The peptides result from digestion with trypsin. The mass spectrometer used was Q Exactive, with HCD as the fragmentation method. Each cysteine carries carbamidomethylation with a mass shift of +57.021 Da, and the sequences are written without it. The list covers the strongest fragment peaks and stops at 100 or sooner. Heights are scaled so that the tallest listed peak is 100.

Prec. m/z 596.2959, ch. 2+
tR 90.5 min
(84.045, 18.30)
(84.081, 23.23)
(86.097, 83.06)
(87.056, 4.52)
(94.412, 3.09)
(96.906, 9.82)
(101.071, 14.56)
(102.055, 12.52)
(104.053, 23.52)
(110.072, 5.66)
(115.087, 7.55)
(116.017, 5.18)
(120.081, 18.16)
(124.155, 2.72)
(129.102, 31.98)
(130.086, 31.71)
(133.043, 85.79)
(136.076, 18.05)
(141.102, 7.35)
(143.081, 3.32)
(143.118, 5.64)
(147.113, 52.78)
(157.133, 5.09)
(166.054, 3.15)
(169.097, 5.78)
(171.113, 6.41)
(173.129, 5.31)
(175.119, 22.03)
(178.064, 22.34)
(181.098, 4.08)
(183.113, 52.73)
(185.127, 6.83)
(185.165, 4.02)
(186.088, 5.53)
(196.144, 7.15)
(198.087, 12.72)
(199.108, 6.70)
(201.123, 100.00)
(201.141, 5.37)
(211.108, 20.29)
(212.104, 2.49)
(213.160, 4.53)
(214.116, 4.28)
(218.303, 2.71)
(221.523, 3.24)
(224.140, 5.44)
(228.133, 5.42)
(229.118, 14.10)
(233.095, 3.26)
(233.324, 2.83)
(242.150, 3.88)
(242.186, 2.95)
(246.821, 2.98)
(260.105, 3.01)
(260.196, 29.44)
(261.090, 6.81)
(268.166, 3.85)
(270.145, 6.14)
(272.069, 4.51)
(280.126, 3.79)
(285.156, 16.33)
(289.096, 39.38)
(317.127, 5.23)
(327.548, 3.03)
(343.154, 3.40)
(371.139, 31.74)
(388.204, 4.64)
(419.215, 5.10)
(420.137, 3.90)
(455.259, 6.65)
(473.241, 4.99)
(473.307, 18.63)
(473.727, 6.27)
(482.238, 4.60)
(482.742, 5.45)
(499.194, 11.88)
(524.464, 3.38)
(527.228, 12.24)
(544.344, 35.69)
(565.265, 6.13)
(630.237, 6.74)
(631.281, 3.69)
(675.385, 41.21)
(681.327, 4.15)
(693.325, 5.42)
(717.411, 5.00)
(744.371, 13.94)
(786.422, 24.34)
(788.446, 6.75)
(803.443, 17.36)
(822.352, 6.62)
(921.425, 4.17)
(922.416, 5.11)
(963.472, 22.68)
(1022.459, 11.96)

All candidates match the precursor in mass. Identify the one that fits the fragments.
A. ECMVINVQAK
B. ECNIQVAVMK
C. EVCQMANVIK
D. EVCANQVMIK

C
b and y ions with a match: 1 for A, 2 for B, 9 for C and 6 for D.

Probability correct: 99%
Peaks accounted for:
  147.113 y1 +K
  260.196 y2 +I
  473.307 y4 +NV
  544.344 y5 +A
  675.385 y6 +M
  803.443 y7 +Q
  963.472 y8 +C
  482.238 y8^2+
  229.118 b2 +EV
  129.102 y1-H2O
  130.086 y1-NH3
  242.186 y2-H2O
  786.422 y7-NH3
  473.727 y8-NH3^2+
  211.108 b2-H2O
  371.139 b3-H2O
  499.194 b4-H2O
  630.237 b5-H2O
  102.055 a1
  201.123 a2
  185.165 int(VI-CO)
  186.088 int(AN)
  213.160 int(VI)
  214.116 int(NV)
  260.105 int(VC)
  285.156 int(ANV)
  289.096 int(CQ)
  317.127 int(MAN)
  420.137 int(CQM)
  84.045 imm E-H2O
  84.081 imm K-NH3
  86.097 imm L/I
  87.056 imm N
  101.071 imm Q
  104.053 imm M
  133.043 imm C(cam)
  482.742 y8^2+ M+1